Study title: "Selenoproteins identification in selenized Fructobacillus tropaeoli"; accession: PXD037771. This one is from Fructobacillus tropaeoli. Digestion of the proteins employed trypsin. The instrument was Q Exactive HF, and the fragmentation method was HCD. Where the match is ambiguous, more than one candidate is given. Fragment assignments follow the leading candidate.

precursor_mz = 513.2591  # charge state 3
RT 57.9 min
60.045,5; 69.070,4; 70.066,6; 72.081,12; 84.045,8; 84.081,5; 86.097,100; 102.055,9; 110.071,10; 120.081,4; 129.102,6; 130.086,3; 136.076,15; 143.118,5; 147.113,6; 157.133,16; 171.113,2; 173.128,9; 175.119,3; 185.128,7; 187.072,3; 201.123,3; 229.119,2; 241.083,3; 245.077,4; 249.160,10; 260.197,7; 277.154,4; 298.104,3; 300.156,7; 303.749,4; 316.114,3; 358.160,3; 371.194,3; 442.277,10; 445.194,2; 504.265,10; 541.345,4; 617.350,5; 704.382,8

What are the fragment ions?
y(1) (147.113), y(2) (260.197), y(4) (504.265), y(5) (617.350), y(6) (704.382), b(2) (277.154), y(1)-H2O (129.102), y(1)-NH3 (130.086), a(2) (249.160), int(IS-CO) (173.128), int(EG) (187.072), int(IS) (201.123), int(ID) (229.119), int(DE) (245.077), int(EGE-H2O) (298.104), int(EGE) (316.114), int(IDE) (358.160), int(SIDE) (445.194), imm(S) (60.045), imm(E-H2O) (84.045), imm(K-NH3) (84.081), imm(L/I) (86.097), imm(E) (102.055), imm(Y) (136.076)

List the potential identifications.
#1 YLEGEEISIDELK [very strong, 99%]
Likely also present: AIDALVPIGR (2+), giving y(1) (175.119), b(2) (185.128), b(3) (300.156), b(4) (371.194), y(4) (442.277), y(5) (541.345)